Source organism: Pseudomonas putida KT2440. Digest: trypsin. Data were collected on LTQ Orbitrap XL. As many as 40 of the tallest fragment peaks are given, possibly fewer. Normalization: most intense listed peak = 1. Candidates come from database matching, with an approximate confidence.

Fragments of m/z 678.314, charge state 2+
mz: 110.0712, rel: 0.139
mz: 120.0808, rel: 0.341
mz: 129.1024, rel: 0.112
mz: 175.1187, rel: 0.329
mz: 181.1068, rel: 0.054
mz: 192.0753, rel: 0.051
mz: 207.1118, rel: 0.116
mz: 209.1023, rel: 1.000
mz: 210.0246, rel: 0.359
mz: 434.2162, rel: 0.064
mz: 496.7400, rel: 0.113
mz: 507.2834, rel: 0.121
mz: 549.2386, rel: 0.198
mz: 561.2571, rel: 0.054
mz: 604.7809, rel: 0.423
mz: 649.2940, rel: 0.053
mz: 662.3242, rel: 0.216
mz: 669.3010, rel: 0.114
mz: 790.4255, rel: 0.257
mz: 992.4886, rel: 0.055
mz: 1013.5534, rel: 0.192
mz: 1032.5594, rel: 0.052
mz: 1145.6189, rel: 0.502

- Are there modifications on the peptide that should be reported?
  No modification to report.

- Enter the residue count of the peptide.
  Residues: 11.

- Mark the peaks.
  - imm F, 120.0808
- y1, 175.1187
- a2, 207.1118
- y3, 434.2162
- y8++, 496.7400
- y4, 549.2386
- y9++, 561.2571
- y10++, 604.7809
- y5, 662.3242
- p-H2O++, 669.3010
- y6, 790.4255
- y8, 992.4886

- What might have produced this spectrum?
  FSESDKIDQMR (confidence 99%)

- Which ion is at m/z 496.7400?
  m/z 496.7400 is due to y8++, that is, the last 8 residues (SDKIDQMR), charge 2+.